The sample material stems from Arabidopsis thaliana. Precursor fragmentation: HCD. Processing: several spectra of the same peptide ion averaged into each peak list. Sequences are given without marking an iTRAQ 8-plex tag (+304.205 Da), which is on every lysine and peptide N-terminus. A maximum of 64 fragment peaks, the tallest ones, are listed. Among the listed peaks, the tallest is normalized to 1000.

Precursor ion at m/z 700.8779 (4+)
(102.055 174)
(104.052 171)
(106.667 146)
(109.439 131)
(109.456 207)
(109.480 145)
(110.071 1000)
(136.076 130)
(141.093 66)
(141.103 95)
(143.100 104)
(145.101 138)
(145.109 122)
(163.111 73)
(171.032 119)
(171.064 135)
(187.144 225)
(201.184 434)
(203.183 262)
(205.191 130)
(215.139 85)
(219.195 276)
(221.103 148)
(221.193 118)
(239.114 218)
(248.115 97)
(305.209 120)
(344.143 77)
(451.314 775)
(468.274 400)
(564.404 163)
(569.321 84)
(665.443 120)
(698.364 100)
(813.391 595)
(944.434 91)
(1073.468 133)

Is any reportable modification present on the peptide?
No modification to report.

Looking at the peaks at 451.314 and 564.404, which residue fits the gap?
Gap 113.090: leucine or isoleucine (L/I), residue mass 113.084.

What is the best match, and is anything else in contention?
1) YTEDMELDDAIHTAILTLK (prob. 99%)

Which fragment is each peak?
{"102.055": "imm(E)", "104.052": "imm(M)", "110.071": "imm(H)", "136.076": "imm(Y)", "187.144": "int. LT-CO", "215.139": "int. LT", "221.103": "int. HT-H2O", "239.114": "int. HT", "305.209": "intact tag", "344.143": "int. LDD", "451.314": "y1", "468.274": "b1", "564.404": "y2", "569.321": "b2", "665.443": "y3", "698.364": "b3", "813.391": "b4", "944.434": "b5", "1073.468": "b6"}